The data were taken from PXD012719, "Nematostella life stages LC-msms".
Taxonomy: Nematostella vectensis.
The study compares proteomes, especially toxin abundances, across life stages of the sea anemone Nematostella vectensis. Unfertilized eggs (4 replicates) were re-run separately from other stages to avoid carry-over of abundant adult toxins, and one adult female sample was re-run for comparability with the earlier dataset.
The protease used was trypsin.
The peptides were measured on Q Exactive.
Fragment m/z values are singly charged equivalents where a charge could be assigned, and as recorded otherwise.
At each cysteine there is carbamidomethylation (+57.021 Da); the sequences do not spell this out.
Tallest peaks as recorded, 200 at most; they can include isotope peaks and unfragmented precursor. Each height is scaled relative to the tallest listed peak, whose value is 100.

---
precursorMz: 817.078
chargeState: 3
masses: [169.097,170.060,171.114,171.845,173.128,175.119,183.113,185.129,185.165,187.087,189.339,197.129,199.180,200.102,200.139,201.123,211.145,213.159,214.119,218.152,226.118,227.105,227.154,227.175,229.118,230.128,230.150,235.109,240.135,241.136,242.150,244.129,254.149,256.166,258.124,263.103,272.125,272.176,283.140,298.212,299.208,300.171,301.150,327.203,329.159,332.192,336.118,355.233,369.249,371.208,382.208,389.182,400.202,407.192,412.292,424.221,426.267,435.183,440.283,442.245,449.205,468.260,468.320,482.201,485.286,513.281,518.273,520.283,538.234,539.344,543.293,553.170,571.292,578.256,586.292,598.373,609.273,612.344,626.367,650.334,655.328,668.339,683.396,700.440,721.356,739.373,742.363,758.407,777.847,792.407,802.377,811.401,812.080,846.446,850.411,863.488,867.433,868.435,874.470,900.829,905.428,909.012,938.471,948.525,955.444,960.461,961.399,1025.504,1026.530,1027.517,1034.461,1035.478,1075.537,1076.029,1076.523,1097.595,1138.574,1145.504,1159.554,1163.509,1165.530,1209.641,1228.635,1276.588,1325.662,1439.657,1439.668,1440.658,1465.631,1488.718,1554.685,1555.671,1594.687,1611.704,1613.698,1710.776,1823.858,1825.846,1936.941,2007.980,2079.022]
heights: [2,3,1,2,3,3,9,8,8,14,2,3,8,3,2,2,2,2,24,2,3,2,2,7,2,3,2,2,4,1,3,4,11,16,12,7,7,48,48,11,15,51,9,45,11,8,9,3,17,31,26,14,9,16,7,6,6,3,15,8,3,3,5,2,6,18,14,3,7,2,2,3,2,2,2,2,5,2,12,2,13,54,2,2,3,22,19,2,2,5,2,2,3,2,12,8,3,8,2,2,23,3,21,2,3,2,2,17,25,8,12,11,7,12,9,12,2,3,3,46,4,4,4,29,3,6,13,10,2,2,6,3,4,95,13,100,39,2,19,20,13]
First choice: IWAAALIVGDYIEEYSHWNAK
How sure: 99%
Close rivals: none in contention
Mods: none; Molecular formula: C116H165N27O32; Backbone bonds with an ion: 18 of 20; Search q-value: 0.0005
Peak assignments: 1710.776 = y14, 1611.704 = y13, 300.171 = b2, 272.176 = a2, 1163.509 = y9, 327.203 = int(AAAL), 1823.858 = y15, 371.208 = b3, 1276.588 = y10, 214.119 = int(AAA), 905.428 = y7, 2007.980 = y17, 742.363 = y6, 1936.941 = y16, 513.281 = b5, 369.249 = int(AALI), 256.166 = int(AAL), 518.273 = y4, 655.328 = y5, 2079.022 = y18, 1034.461 = y8, 626.367 = b6, 1076.029 = y19²⁺ isotope, 258.124 = int(WA), 329.159 = int(WAA), 298.212 = int(ALI), 1440.658 = y11 isotope, 1076.523 = y19²⁺ 2nd isotope, 336.118 = int(GDY), 199.180 = int(LI-CO), 185.129 = int(AL), 442.245 = b4, 185.165 = int(IV-CO), 332.192 = y3, 1075.537 = y19²⁺, 272.125 = int(VGD), 227.175 = int(LI), 485.286 = a5, 1439.657 = y11, 1554.685 = y12, 1594.687 = y13-NH3, 1145.504 = y9-H2O, 1159.554 = y20-H2O²⁺, 449.205 = int(GDYI), 230.128 = int(WA-CO), 811.401 = prec-NH3³⁺, 213.159 = int(IV), 201.123 = y2-NH3, 777.847 = y12²⁺, 960.461 = y16-NH3²⁺, 598.373 = a6, 200.139 = y2-H2O, 218.152 = y2